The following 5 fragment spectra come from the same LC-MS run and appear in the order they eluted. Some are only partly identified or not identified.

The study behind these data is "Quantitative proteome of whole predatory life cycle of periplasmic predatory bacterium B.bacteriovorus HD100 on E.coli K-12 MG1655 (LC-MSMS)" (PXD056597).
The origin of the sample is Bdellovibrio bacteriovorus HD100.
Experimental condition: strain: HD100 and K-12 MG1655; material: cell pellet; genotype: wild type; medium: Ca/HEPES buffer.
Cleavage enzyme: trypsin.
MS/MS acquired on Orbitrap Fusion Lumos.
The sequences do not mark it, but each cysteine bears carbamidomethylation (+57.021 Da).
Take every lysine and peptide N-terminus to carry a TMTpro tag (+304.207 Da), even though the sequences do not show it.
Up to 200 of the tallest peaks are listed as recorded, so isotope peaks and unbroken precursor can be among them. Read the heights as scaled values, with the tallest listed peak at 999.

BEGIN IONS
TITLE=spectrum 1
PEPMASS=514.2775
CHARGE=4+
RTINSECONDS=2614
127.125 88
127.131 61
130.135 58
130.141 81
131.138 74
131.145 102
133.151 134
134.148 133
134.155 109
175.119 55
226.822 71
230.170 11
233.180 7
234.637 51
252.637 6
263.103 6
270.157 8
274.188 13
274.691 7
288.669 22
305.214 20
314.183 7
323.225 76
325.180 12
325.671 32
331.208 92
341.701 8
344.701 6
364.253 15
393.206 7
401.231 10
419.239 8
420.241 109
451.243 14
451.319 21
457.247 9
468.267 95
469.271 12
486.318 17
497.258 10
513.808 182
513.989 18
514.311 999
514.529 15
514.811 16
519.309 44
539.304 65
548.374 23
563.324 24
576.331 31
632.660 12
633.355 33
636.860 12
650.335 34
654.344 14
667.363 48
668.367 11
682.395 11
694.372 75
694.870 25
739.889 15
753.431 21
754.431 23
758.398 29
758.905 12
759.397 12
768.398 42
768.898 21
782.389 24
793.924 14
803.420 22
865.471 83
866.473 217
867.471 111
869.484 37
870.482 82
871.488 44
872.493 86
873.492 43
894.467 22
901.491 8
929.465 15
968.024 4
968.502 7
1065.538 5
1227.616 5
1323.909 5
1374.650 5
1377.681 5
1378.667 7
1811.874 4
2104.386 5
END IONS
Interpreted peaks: none made
Peptide candidates: no reliable match
Neutral mass: 2053.081 Da

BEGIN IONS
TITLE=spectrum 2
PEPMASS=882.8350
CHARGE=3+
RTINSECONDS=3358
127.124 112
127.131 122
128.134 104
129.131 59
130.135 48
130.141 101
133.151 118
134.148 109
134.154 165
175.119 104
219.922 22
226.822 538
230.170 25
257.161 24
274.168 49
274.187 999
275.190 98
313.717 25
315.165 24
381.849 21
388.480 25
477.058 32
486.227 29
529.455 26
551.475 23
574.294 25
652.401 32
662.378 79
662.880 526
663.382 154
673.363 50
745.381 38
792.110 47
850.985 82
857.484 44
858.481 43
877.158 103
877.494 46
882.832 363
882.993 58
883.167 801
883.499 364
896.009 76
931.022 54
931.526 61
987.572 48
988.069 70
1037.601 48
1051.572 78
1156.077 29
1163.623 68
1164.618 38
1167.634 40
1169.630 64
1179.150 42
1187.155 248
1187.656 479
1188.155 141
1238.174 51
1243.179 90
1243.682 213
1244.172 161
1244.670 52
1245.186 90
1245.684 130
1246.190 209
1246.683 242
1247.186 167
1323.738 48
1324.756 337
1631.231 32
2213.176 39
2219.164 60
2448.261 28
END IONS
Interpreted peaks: none made
Peptide candidates: unassigned
Neutral mass: 2645.483 Da

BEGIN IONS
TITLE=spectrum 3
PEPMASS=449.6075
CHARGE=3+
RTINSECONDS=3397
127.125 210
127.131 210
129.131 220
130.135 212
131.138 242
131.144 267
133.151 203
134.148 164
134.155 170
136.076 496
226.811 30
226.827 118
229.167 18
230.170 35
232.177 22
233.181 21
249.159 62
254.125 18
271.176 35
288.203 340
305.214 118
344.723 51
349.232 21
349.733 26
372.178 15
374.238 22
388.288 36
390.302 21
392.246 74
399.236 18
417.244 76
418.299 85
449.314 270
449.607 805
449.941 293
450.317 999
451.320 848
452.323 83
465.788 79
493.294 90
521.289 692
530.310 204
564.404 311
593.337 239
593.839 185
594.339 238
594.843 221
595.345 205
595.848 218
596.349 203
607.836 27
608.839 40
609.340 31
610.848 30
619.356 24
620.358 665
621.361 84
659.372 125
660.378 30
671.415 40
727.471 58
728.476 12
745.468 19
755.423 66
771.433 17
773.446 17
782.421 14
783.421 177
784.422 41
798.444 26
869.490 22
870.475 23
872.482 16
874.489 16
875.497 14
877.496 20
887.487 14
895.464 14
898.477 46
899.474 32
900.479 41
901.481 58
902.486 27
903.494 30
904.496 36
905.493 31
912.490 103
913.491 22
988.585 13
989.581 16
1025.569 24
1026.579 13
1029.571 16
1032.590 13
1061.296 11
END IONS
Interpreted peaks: [(288.203, "y2+"), (417.244, "y3+"), (659.372, "y5+"), (418.299, "b1+"), (344.723, "b3++"), (465.788, "b5++"), (530.310, "b6++"), (271.176, "y2-NH3+"), (399.236, "y3-H2O+"), (798.444, "y6-NH3+"), (912.490, "y7-NH3+"), (671.415, "b3-NH3+"), (390.302, "a1+"), (449.607, "prec+++"), (372.178, "int. LEE"), (305.214, "intact tag"), (127.125, "reporter"), (127.131, "reporter"), (129.131, "reporter"), (130.135, "reporter"), (131.138, "reporter"), (131.144, "reporter"), (133.151, "reporter"), (134.148, "reporter"), (134.155, "reporter"), (449.941, "prec+++ M+1"), (660.378, "y5+ M+1"), (913.491, "y7-NH3+ M+1")]
Peptide candidates:
#1 LNRLEELR (prob. 60%)
#2 something unlisted (prob. 40%)
Neutral mass: 1345.801 Da

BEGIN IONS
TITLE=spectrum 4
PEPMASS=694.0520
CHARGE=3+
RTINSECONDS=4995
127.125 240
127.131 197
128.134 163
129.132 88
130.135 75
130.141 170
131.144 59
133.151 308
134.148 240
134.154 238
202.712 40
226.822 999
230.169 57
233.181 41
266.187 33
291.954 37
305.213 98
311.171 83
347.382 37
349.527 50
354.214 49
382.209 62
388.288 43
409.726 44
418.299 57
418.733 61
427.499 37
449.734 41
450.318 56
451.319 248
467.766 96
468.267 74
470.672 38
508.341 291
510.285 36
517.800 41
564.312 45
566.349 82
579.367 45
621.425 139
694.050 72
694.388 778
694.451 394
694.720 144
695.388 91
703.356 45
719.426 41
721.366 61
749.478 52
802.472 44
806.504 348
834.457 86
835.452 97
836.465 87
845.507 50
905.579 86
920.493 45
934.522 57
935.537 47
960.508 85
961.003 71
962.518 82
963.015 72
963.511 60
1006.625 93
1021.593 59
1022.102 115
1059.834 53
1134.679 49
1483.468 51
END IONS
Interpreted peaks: none made
Peptide candidates: none found
Neutral mass: 2079.134 Da

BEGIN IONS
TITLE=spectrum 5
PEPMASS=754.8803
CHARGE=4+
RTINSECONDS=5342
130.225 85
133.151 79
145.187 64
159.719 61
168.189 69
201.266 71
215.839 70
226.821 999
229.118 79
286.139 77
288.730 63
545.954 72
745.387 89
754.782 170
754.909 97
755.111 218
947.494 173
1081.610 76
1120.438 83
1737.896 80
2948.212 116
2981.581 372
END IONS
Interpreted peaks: none made
Peptide candidates: none found
Neutral mass: 3015.492 Da